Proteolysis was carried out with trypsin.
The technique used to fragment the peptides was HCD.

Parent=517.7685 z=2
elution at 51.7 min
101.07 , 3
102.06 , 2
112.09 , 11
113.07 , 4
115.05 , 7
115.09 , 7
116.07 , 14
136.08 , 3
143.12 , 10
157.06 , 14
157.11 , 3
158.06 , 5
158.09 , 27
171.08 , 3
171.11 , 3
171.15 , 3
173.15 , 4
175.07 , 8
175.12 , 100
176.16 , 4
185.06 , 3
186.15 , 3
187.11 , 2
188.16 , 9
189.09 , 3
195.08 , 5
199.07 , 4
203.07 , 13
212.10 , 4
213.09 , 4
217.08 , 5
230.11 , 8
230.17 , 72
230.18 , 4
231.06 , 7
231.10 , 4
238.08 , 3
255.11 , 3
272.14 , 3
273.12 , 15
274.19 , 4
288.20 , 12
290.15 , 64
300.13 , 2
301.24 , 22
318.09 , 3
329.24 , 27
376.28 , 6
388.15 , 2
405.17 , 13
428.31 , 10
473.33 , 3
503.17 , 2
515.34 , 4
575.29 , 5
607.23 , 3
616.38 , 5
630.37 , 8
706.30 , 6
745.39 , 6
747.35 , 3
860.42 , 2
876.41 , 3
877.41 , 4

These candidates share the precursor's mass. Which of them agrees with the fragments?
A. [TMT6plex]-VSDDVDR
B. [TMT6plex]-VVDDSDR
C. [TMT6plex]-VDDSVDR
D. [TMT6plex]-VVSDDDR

D. b and y ions matched to peaks: 6 for A, 8 for B, 6 for C and 11 for D.

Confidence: 0.99
What each peak is: y1 (175.12); y2 (290.15); y3 (405.17); y5 (607.23); y6 (706.30); b1 (329.24); b2 (428.31); b3 (515.34); b4 (630.37); b5 (745.39); b6 (860.42); y1-H2O (157.11); y1-NH3 (158.09); y2-H2O (272.14); y2-NH3 (273.12); y3-NH3 (388.15); y4-NH3 (503.17); a1 (301.24); int. SD-CO (175.07); int. SD-H2O (185.06); int. VS (187.11); int. SD (203.07); int. DD (231.06); int. SDD (318.09); imm(R-NH3) (112.09); intact tag (230.17)